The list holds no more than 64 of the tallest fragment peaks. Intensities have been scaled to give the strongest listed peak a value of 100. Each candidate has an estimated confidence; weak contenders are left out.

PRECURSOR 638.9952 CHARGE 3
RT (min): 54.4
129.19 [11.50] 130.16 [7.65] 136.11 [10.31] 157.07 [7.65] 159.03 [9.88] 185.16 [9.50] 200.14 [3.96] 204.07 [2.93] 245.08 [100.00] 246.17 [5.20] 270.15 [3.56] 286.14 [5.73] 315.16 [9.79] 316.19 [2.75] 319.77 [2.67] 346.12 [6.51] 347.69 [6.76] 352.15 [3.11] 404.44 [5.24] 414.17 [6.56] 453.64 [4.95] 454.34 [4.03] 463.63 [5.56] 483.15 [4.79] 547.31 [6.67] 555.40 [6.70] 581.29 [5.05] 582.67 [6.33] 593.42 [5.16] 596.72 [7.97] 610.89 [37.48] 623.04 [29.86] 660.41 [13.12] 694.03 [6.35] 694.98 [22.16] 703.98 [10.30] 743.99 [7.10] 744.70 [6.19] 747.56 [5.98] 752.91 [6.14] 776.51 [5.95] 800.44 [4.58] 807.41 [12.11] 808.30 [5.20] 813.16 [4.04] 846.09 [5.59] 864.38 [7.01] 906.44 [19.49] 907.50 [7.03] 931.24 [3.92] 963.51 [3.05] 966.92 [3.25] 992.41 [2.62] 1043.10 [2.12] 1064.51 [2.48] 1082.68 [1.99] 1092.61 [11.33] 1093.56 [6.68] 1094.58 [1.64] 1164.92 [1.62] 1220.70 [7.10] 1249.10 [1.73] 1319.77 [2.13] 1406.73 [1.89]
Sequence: AERSHIIVWQVSYTPE
Estimated probability: 99%
Next best: none found
Modified residues: none | Mass error: +0.1 ppm | Share of listed intensity explained: 56% | Bond coverage: 10 of 15 | Stretches of unproven order: A1-H5, P15-E16
What each peak is: y2 (245.08), y3 (346.12), b5 (581.29), b6^2 (347.69), b7 (807.41), b7^2 (404.44), b8 (906.44), b8^2 (453.64), b9 (1092.61), b10 (1220.70), b10^2 (610.89), b11 (1319.77), b11^2 (660.41), b12 (1406.73), b12^2 (703.98), y8-NH3 (992.41), b12-H2O^2 (694.98), imm(Y) (136.11), imm(W) (159.03), b7 isotope (808.30), b8 isotope (907.50), b9 isotope (1093.56)

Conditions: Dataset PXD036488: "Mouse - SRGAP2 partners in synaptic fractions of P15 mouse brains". Organism(s): Mus musculus. Sample details: strain: Swiss; material: brain synaptic membrane fraction; time: postnatal day 15; extract: co-immunoprecipitation, on-bead tryptic digest. Proteolysis was carried out with trypsin. Run on Orbitrap Fusion, fragmented with HCD. Fragments were measured at unit resolution, so match them within 0.5 m/z.